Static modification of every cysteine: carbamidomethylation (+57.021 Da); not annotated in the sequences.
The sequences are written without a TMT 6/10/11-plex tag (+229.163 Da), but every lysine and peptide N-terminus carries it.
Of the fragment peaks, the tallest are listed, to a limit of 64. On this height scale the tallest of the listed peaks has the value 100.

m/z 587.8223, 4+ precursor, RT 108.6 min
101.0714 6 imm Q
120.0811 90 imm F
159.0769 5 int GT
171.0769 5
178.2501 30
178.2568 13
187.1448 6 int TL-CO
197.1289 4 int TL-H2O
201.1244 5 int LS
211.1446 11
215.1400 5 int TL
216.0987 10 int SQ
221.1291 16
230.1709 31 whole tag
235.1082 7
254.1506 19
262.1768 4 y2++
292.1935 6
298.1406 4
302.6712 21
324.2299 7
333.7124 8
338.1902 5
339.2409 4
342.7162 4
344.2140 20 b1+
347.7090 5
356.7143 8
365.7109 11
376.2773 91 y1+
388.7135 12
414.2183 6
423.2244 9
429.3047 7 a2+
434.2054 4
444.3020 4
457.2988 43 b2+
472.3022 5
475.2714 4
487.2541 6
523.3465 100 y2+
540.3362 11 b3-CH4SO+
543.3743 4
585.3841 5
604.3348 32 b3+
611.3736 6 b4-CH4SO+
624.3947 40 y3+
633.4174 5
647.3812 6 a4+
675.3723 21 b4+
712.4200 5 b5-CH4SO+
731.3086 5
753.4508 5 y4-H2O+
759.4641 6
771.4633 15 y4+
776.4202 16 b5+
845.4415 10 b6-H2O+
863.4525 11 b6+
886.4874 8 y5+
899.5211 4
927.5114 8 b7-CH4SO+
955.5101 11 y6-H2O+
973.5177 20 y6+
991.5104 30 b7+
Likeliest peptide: NLM(ox)ATSQIGTLSDFTFK (0.99)
PTMs: oxidation on M3; Chemical formula: C99[13C]8H172N22[15N]2O32S; Calculated monoisotopic mass: 2347.2499 Da; Error: +4.3 ppm; Intensity explained: 72%; Cleavages seen: 13 of 16; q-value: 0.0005; Observed mass: 2347.260 Da; Order not fixed by the main ion series: I8-L11

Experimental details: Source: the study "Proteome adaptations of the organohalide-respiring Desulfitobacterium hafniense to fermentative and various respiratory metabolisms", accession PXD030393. Source organism: Desulfitobacterium hafniense DCB-2. Digestion was done with trypsin. Instrument = Orbitrap Fusion Lumos; fragmentation = HCD.